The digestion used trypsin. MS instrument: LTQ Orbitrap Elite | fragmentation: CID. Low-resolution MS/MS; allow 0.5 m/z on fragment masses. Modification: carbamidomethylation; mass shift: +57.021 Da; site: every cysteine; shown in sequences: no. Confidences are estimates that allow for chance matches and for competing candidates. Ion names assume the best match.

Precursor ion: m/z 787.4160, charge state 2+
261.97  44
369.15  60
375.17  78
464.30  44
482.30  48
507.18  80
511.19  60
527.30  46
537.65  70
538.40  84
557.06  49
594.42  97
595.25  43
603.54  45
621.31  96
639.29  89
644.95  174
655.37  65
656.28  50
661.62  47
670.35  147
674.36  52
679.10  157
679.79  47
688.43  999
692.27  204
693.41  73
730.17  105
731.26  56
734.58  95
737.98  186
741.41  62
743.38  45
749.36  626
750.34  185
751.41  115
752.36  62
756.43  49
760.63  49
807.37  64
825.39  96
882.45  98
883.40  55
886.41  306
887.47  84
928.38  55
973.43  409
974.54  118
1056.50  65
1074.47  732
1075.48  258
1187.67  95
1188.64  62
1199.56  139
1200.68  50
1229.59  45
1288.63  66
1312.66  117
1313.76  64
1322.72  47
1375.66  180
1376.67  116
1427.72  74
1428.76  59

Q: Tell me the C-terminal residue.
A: K, lysine.

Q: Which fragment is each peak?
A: y2 +DK at 261.97, y3 +L at 375.17, y4 +Y at 538.40, y5 +G at 595.25, y6 +P at 692.27, y7 +G at 749.36, y8 +H at 886.41, y9 +S at 973.43, y10 +T at 1074.47, y10²⁺ at 537.65, y11 +I at 1187.67, y11²⁺ at 594.42, y12 +T at 1288.63, y12²⁺ at 644.95, y13 +S at 1375.66, y14²⁺ +V at 737.98, b8 at 825.39, b9 +G at 882.45, b12 +PGY at 1199.56, b13 +L at 1312.66, b14 +D at 1427.72, y6-H2O at 674.36, y10-H2O at 1056.50, b4-H2O at 369.15, b5-H2O at 482.30, b7-H2O at 670.35, b8-H2O at 807.37, b7 or y13²⁺ at 688.43, y6 13C at 693.41, y7 13C at 750.34, b9 13C at 883.40, y8 13C at 887.47, y9 13C at 974.54, y10 13C at 1075.48, y11 13C at 1188.64, b12 13C at 1200.68, b13 13C at 1313.76, y13 13C at 1376.67, b14 13C at 1428.76

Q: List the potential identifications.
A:
  VVSTITSHGPGYLDK: 0.99

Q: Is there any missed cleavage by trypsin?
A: No missed cleavages.